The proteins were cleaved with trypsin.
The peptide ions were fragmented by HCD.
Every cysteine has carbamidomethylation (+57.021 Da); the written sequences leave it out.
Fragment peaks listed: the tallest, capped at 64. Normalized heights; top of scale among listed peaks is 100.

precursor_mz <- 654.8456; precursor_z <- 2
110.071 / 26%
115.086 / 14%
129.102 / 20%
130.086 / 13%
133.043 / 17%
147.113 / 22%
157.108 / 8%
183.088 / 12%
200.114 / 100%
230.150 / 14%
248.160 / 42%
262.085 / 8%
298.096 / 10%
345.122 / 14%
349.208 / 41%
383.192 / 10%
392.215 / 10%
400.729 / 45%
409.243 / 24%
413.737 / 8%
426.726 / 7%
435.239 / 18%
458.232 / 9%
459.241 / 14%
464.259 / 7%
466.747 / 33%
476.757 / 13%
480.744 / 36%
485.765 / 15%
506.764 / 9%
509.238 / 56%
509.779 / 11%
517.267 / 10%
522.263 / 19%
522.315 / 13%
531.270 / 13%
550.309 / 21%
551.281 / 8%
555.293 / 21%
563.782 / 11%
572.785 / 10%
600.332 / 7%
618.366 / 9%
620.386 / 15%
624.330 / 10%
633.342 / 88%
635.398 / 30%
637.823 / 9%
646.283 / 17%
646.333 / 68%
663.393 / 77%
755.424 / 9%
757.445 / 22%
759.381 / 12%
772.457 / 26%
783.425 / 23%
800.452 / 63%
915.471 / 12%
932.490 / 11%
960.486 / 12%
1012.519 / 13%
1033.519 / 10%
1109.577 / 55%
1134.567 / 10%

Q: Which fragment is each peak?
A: 147.11: y1, 248.16: y2, 349.21: y3, 509.24: y4, 759.38: y6, 915.47: y8, 1012.52: y9, 506.76: y9++, 1109.58: y10, 555.29: y10++, 200.11: b1, 550.31: b5, 663.39: b6, 800.45: b7, 400.73: b7++, 960.49: b8, 480.74: b8++, 531.27: b9++, 129.10: y1-H2O, 130.09: y1-NH3, 230.15: y2-H2O, 783.43: b7-NH3, 392.22: b7-NH3++, 522.26: b9-H2O++, 572.79: b10-H2O++, 522.32: a5, 635.40: a6, 772.46: a7, 932.49: a8, 646.33: parent-NH3++, 262.09: int(CT), 298.10: int(HC), 110.07: immonium H, 133.04: immonium C(cam)

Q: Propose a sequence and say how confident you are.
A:
1) (carb)-RPPGVLHCTTK: confident